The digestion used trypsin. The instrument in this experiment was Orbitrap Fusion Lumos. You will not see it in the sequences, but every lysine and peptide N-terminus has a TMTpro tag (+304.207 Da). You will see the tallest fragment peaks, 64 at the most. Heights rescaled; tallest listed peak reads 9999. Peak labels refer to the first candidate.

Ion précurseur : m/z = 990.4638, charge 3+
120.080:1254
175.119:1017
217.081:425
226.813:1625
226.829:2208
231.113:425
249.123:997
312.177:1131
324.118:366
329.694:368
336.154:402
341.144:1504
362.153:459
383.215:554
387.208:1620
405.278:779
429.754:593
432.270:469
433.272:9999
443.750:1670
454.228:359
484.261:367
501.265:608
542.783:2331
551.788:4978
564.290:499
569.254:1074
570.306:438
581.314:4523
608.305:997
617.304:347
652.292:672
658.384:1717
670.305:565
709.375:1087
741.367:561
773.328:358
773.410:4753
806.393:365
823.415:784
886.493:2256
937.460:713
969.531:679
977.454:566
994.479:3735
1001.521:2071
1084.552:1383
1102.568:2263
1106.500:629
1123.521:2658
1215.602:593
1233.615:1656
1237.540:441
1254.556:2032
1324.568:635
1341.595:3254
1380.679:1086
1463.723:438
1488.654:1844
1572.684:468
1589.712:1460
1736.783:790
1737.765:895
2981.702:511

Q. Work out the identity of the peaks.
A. 120.080 [imm. F]; 175.119 [y1]; 217.081 [int(DT)]; 231.113 [int(FT-H2O)]; 249.123 [int(FT)]; 312.177 [y2]; 336.154 [int(TFS)]; 341.144 [int(PQD)]; 383.215 [y3]; 405.278 [a1]; 433.272 [b1]; 454.228 [int(PQDI)]; 484.261 [y4]; 564.290 [y5-NH3]; 569.254 [int(PQDID)]; 581.314 [y5]; 658.384 [b3]; 670.305 [int(PQDIDT)]; 709.375 [y6]; 773.410 [b4]; 806.393 [y7-NH3]; 823.415 [y7]; 886.493 [b5]; 937.460 [y8]; 977.454 [y9-NH3]; 994.479 [y9]; 1001.521 [b6]; 1084.552 [b7-H2O]; 1102.568 [b7]; 1106.500 [y10-NH3]; 1123.521 [y10]; 1215.602 [b8-H2O]; 1233.615 [b8]; 1237.540 [y11-NH3]; 1254.556 [y11]; 1324.568 [y12-NH3]; 1341.595 [y12]; 1380.679 [b9]; 1463.723 [b10-H2O]; 1488.654 [y13]; 1572.684 [y14-NH3]; 1589.712 [y14]; 1736.783 [y15]

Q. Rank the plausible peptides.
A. QPQDIDTMFTFSMEGNNQPTAHR
ID confidence: 99%

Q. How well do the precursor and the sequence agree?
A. The calculated m/z equals 990.4662; accordingly, the error equals -2.4 ppm.

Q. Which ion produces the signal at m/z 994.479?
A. The peak at m/z 994.479 belongs to y9, i.e. the last 9 residues (GNNQPTAHR), charge 1+.

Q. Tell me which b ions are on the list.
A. b1, b3, b4, b5, b6, b7, b8 and b9.